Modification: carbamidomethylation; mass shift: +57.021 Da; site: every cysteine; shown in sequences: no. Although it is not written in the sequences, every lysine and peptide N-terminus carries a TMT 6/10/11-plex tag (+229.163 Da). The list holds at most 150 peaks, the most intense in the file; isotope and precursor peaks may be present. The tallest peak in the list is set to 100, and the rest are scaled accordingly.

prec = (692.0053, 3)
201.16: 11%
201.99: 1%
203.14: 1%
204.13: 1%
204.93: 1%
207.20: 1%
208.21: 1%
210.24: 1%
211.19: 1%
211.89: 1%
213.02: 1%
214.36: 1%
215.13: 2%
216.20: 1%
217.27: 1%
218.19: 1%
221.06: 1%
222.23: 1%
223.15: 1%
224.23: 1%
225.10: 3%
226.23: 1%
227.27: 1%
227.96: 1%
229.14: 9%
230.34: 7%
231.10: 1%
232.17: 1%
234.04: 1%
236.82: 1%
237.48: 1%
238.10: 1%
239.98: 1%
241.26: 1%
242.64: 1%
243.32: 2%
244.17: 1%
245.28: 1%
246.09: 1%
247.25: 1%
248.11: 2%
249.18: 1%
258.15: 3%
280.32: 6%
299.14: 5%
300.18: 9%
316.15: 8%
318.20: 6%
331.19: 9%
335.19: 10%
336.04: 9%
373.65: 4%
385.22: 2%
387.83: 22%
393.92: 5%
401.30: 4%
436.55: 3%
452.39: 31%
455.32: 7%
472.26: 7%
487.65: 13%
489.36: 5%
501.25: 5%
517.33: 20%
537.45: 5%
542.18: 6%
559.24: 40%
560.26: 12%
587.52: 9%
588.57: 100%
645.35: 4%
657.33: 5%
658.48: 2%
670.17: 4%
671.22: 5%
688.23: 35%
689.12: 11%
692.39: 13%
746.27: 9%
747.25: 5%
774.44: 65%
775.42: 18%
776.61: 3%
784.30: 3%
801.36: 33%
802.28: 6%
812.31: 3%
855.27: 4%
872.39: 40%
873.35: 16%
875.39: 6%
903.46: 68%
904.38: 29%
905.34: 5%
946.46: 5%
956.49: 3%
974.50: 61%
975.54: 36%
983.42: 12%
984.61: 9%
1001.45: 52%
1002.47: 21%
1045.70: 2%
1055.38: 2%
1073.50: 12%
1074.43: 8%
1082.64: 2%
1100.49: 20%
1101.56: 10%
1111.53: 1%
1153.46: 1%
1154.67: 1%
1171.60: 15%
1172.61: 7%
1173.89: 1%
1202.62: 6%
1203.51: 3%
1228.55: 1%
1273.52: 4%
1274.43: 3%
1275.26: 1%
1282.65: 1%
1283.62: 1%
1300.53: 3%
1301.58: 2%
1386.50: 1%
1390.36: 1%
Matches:
* TWAWEAVEALESHCR 99%
Backbone bonds with an ion: 12 of 14
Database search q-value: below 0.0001
Stretches of unproven order: A3-W4, C14-R15
Peaks accounted for:
- 903.46: b5
- 774.44: b4
- 974.50: b6
- 1001.45: y8
- 559.24: y4
- 872.39: y7 or y14 2+
- 975.54: b6 isotope
- 688.23: y5
- 801.36: y6
- 452.39: b5 2+
- 904.38: b5 isotope
- 387.83: b4 2+
- 1002.47: y8 isotope
- 517.33: b2
- 1100.49: y9
- 775.42: b4 isotope
- 1171.60: y10
- 983.42: y8-H2O
- 560.26: y4 isotope
- 1073.50: b7
- 689.12: y5 isotope
- 335.19: y2
- 1101.56: y9 isotope
- 984.61: y8-H2O isotope
- 331.19: b1
- 1074.43: b7 isotope
- 472.26: y3
- 1172.61: y10 isotope
- 802.28: y6 isotope
- 280.32: y4 2+
- 318.20: y2-NH3
- 1202.62: b8
- 489.36: a2
- 501.25: y8 2+
- 946.46: a6
- 537.45: b7 2+
- 671.22: y5-NH3
- 401.30: y6 2+
- 1273.52: b9
- 1203.51: b8 isotope
- 956.49: b6-H2O
- 784.30: y6-NH3
- 1300.53: y11
- 1274.43: b9 isotope
- 1301.58: y11 isotope

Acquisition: The material is from Mus musculus. The proteins had been digested by trypsin. The experiment used Orbitrap Eclipse as its mass spectrometer. Fragment tolerance: 0.5 m/z.